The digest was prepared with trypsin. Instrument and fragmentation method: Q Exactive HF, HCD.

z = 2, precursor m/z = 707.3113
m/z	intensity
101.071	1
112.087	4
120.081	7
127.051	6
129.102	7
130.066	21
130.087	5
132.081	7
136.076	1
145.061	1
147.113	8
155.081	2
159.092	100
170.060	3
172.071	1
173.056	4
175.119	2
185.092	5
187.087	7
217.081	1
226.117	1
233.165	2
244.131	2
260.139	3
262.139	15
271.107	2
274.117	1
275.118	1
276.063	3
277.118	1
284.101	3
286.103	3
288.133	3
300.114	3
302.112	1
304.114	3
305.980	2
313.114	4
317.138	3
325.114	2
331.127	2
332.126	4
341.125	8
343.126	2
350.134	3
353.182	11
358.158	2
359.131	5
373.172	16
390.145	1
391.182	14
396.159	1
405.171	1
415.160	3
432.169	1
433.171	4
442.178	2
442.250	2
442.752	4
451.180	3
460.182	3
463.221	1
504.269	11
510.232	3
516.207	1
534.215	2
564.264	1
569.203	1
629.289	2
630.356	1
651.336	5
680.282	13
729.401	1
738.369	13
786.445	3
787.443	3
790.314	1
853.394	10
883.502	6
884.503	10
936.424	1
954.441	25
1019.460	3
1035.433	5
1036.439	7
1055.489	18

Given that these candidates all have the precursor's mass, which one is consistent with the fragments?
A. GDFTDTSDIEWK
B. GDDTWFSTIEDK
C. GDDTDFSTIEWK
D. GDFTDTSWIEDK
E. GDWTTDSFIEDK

Choice E (GDWTTDSFIEDK). Looking at matched b and y ions, we get 2 for A, 5 for B, 2 for C, 5 for D and 12 for E.

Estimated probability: 99%
Peak annotations: 147.11 y1 | 262.14 y2 | 391.18 y3 | 504.27 y4 | 651.34 y5 | 738.37 y6 | 853.39 y7 | 954.44 y8 | 1055.49 y9 | 173.06 b2 | 359.13 b3 | 460.18 b4 | 129.10 y1-H2O | 130.09 y1-NH3 | 244.13 y2-H2O | 373.17 y3-H2O | 936.42 y8-H2O | 341.13 b3-H2O | 442.18 b4-H2O | 145.06 a2 | 217.08 internal TD | 260.14 internal WT-CO | 274.12 internal DW-CO | 286.10 internal TDS-H2O | 288.13 internal WT | 302.11 internal DW | 304.11 internal TDS | 332.13 internal DSF-H2O | 350.13 internal DSF | 358.16 internal IED | 451.18 internal TDSF | 463.22 internal DSFI | 120.08 imm F | 159.09 imm W